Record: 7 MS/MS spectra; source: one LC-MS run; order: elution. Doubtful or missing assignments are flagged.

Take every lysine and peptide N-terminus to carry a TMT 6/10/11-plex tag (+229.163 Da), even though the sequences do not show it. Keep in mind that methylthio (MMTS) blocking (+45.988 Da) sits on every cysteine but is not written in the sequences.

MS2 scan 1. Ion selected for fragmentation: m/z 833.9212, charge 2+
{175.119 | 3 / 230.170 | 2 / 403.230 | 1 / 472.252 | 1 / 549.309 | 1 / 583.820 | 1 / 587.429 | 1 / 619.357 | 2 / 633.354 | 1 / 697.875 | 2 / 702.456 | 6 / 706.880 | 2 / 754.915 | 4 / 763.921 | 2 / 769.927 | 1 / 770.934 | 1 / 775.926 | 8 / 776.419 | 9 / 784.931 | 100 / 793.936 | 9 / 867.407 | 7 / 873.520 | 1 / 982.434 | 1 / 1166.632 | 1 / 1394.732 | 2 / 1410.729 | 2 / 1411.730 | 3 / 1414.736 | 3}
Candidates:
1. KDGNSHS[Phospho]VER (98%)
Formula: C60[13C]8H114N19[15N]2O25P; Theoretical neutral mass: 1665.8241 Da; Error: +2.2 ppm; Bonds covered: 6 of 9; Protein's organism: Mus musculus
Explained peaks: 175.12 is y1 | 230.17 is intact tag | 403.23 is y3 | 472.25 is y4-H3PO4 | 549.31 is b6^2+ | 583.82 is b7-H3PO4^2+ | 587.43 is b1 | 633.35 is b8-H3PO4^2+ | 697.88 is b9-H3PO4^2+ | 702.46 is b2 | 784.93 is parent-H3PO4^2+ | 867.41 is y8-H3PO4 | 873.52 is b4 | 982.43 is y9-H3PO4 | 1166.63 is b7-H3PO4 | 1394.73 is b9-H3PO4

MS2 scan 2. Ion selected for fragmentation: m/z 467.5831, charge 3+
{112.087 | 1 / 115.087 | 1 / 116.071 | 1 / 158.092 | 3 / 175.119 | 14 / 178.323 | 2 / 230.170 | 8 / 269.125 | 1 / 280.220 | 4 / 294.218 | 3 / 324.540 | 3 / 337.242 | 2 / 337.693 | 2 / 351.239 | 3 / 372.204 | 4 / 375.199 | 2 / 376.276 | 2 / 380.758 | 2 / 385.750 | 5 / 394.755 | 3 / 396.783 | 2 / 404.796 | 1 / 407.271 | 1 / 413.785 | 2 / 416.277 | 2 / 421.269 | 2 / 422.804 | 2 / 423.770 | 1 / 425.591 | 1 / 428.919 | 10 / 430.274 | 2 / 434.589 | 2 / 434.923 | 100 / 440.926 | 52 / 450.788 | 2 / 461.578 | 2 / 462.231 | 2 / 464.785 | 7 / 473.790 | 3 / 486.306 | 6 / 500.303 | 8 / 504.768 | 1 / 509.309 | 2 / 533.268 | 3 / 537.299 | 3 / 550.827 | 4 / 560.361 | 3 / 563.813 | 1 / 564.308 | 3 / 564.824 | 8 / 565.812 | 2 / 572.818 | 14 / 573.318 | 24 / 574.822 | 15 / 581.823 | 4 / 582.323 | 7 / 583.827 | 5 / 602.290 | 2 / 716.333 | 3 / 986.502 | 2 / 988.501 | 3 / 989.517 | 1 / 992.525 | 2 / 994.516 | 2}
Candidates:
1. KNS[Phospho]ASAER (99%)
Formula: C49[13C]8H100N15[15N]2O21P; Theoretical neutral mass: 1399.7226 Da; Error: +3.4 ppm; Bonds covered: 6 of 7; Protein's organism: Mus musculus
Explained peaks: 112.09 is immonium R-NH3 | 158.09 is y1-NH3 | 175.12 is y1 | 230.17 is intact tag | 294.22 is b1^2+ | 351.24 is b2^2+ | 375.20 is y3 | 385.75 is b3-H3PO4^2+ | 421.27 is b4-H3PO4^2+ | 434.92 is parent-H3PO4^3+ | 461.58 is parent-H2O^3+ | 462.23 is y4 | 464.79 is b5-H3PO4^2+ | 500.30 is b6-H3PO4^2+ | 504.77 is b5-H2O^2+ | 533.27 is y5 | 564.82 is b7-H3PO4^2+ | 602.29 is y6-H3PO4 | 716.33 is y7-H3PO4

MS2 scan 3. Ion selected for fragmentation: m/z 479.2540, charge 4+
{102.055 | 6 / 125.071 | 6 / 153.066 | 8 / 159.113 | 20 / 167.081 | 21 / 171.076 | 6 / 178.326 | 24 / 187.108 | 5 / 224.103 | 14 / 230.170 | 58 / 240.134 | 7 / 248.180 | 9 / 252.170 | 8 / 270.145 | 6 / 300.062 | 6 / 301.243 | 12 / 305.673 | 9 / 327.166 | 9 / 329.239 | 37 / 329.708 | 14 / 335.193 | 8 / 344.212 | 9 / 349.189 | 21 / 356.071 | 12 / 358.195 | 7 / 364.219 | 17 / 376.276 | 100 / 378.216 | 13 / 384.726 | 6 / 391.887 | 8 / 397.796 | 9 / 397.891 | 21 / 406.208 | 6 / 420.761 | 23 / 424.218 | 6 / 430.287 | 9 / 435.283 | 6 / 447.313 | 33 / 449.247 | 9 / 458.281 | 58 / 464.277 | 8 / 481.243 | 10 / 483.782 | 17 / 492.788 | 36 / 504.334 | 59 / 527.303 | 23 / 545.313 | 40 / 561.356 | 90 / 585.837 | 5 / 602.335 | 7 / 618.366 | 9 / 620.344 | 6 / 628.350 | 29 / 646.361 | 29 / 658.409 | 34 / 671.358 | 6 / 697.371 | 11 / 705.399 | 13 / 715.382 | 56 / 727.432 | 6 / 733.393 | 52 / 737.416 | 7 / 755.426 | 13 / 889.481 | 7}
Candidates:
1. VESTSVGSIS[Phospho]PGGAK (98%)
Formula: C73[13C]8H139N18[15N]2O30P; Theoretical neutral mass: 1912.9913 Da; Error: -2.3 ppm; Bonds covered: 11 of 14; Protein's organism: Mus musculus
Explained peaks: 102.06 is immonium E | 159.11 is SV-CO internal | 187.11 is SV internal | 230.17 is intact tag | 301.24 is a1 | 329.24 is b1 | 329.71 is y5^2+ | 364.22 is y6-H3PO4^2+ | 376.28 is y1 | 420.76 is y7-H3PO4^2+ | 430.29 is a2 | 447.31 is y2 | 458.28 is b2 | 464.28 is y8-H3PO4^2+ | 492.79 is y9-H3PO4^2+ | 504.33 is y3 | 527.30 is b3-H2O | 545.31 is b3 | 561.36 is y4 | 585.84 is y11-H3PO4^2+ | 618.37 is a4 | 628.35 is b4-H2O | 646.36 is b4 | 658.41 is y5 | 705.40 is a5 | 715.38 is b5-H2O | 727.43 is y6-H3PO4 | 733.39 is b5 | 889.48 is b7

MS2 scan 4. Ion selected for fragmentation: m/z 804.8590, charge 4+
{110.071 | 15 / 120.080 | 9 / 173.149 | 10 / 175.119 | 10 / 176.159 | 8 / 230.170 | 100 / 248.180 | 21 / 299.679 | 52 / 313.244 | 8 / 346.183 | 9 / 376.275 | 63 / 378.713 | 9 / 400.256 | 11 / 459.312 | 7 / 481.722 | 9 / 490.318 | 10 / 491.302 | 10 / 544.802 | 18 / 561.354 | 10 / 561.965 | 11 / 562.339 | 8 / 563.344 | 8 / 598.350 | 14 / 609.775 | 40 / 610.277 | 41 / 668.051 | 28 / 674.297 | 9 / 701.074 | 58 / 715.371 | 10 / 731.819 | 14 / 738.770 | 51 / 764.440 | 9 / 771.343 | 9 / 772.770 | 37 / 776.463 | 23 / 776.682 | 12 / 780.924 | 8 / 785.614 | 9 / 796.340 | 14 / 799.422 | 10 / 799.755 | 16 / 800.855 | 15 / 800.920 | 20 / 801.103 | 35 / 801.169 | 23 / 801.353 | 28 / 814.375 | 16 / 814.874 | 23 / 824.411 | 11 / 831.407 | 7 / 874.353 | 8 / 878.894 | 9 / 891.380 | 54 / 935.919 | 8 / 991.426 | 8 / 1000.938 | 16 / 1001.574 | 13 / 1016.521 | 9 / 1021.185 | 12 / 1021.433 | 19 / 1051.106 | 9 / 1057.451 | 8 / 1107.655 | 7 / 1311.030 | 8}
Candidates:
1. RPDGEGCIDENECQTKPGICENGR (90%)
Formula: C121[13C]8H212N36[15N]2O45S6; Theoretical neutral mass: 3215.4002 Da; Error: +2.1 ppm; Bonds covered: 7 of 23; Protein's organism: Mus musculus
Explained peaks: 175.12 is y1 | 230.17 is intact tag | 299.68 is b3^2+ | 346.18 is y3 | 598.35 is b3 | 609.78 is b9^2+ | 610.28 is b9^2+ M+1 | 674.30 is b10^2+ | 824.41 is b6-NH3 | 874.35 is y8-NH3 | 891.38 is y8 | 991.43 is y15-NH3^2+ | 1057.45 is y16^2+

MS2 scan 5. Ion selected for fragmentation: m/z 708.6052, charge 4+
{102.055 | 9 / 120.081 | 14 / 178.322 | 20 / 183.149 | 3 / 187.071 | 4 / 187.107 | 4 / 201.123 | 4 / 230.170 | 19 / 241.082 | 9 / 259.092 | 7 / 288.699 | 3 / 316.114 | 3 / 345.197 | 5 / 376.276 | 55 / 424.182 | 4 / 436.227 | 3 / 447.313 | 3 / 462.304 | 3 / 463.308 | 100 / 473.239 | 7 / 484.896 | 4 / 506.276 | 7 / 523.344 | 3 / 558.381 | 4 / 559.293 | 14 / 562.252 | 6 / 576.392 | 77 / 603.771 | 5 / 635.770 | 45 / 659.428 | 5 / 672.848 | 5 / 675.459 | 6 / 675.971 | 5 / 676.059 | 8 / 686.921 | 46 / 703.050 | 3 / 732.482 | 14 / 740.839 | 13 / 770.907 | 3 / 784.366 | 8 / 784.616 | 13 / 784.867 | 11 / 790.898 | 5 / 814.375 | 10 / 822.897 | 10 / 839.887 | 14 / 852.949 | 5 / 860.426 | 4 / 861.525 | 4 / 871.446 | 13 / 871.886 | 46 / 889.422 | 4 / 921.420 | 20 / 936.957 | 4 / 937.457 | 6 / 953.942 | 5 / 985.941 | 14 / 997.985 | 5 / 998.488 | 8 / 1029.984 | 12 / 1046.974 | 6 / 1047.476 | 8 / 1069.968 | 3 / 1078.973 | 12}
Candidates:
1. DVDSRS[Phospho]PGM[Oxidation]PLFDVEEGVLSK (75%)
2. DVDS[Phospho]RSPGM[Oxidation]PLFDVEEGVLSK (25%)
The peaks do not settle the modification site.
Protein's organism: Mus musculus
Explained peaks (best match): 102.06 is immonium E | 120.08 is immonium F | 187.07 is EG internal | 201.12 is LS internal | 230.17 is intact tag | 241.08 is EE-H2O internal | 259.09 is EE internal | 288.70 is y3^2+ | 316.11 is EEG internal | 345.20 is b1 | 376.28 is y1 | 436.23 is b6-H3PO4^2+ | 463.31 is y2 | 473.24 is PLFD internal | 558.38 is y3-H2O | 559.29 is b3 | 562.25 is b8^2+ | 576.39 is y3 | 635.77 is b9^2+ | 675.46 is y4 | 732.48 is y5 | 740.84 is b11^2+ | 814.38 is b12^2+ | 822.90 is b13-H3PO4^2+ | 861.53 is y6 | 871.45 is b6-H3PO4 | 871.89 is b13^2+ | 921.42 is b14^2+ | 936.96 is b15-H3PO4^2+ | 937.46 is b15-H3PO4^2+ M+1 | 985.94 is b15^2+ | 1029.98 is b17-H3PO4^2+ | 1069.97 is b17-H2O^2+ | 1078.97 is b17^2+

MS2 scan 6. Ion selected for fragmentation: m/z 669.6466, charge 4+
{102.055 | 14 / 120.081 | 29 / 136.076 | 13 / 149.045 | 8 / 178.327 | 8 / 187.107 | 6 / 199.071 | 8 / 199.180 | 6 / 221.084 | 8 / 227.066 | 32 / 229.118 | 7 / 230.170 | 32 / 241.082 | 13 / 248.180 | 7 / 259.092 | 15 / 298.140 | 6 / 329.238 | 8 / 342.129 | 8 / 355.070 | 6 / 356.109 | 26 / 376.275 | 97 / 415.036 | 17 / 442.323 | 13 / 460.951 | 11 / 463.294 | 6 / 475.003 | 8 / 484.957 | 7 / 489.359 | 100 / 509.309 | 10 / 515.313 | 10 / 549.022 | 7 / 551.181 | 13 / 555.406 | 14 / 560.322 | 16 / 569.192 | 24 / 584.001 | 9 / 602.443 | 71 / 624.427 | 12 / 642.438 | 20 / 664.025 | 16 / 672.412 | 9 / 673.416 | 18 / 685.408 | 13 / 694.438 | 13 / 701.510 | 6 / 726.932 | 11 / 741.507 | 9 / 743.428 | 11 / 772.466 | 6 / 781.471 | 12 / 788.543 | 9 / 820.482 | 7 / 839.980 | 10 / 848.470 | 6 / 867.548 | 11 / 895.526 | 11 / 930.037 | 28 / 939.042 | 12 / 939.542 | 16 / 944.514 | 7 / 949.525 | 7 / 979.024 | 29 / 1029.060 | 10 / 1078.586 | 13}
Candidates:
1. VLISVGS[Phospho]YKSSVESVLIK (95%)
Formula: C111[13C]12H211N23[15N]3O36P; Theoretical neutral mass: 2674.5531 Da; Error: +1.6 ppm; Bonds covered: 11 of 17; Protein's organism: Mus musculus
Explained peaks: 102.06 is immonium E | 136.08 is immonium Y | 187.11 is SV internal | 229.12 is VE internal | 230.17 is intact tag | 329.24 is b1 | 376.28 is y1 | 442.32 is b2 | 489.36 is y2 | 555.41 is b3 | 602.44 is y3 | 624.43 is b4-H2O | 642.44 is b4 | 694.44 is b9-H3PO4^2+ | 701.51 is y4 | 741.51 is b5 | 743.43 is b9^2+ | 781.47 is b11-H3PO4^2+ | 788.54 is y5 | 867.55 is b7-H3PO4 | 895.53 is b13-H3PO4^2+ | 939.04 is b14-H3PO4^2+ | 939.54 is b14-H3PO4^2+ M+1 | 944.51 is b13^2+ | 979.02 is b14-H2O^2+ | 1029.06 is b15-NH3^2+

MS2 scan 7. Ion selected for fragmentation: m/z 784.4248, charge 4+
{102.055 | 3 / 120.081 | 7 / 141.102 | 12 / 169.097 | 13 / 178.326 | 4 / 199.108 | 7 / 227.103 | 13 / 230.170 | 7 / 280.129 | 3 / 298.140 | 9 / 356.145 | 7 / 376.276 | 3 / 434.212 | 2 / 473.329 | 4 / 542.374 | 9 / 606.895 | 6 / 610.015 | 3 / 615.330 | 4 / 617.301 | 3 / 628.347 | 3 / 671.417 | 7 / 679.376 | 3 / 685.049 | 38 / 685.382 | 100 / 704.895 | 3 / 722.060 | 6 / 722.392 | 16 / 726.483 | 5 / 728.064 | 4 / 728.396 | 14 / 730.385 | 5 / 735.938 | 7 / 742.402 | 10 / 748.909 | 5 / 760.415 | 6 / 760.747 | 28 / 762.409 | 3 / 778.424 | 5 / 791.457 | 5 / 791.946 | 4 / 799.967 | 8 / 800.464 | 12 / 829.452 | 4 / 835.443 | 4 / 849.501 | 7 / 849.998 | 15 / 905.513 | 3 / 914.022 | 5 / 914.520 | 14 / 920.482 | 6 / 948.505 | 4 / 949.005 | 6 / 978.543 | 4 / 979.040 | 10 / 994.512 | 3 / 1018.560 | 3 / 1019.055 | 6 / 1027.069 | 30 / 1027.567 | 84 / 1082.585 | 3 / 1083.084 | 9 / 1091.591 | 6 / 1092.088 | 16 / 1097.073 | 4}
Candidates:
1. VDGDIRDAAIIDVTSSFTSLVLDNVNR (90%)
Formula: C132[13C]4H225N36[15N]O47; Theoretical neutral mass: 3133.6458 Da; Error: +7.7 ppm; Bonds covered: 6 of 26
Explained peaks: 120.08 is immonium F | 230.17 is intact tag | 617.30 is y5 | 628.35 is b10^2+ | 730.39 is y6 | 742.40 is b12^2+ | 829.45 is y7 | 920.48 is b16-H2O^2+ | 994.51 is b17-NH3^2+ | 1097.07 is b19^2+

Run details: Organism of origin: Mus musculus. Conditions of this sample: strain: C57BL/6J; material: quadriceps muscle; extract: TiO2 phosphopeptide enrichment (acetyl-lysine flow-through); sex: male; mixed groups: young, aged, aged + Corylin, pooled reference. The peptides result from digestion with trypsin. These spectra were measured on Orbitrap Fusion Lumos.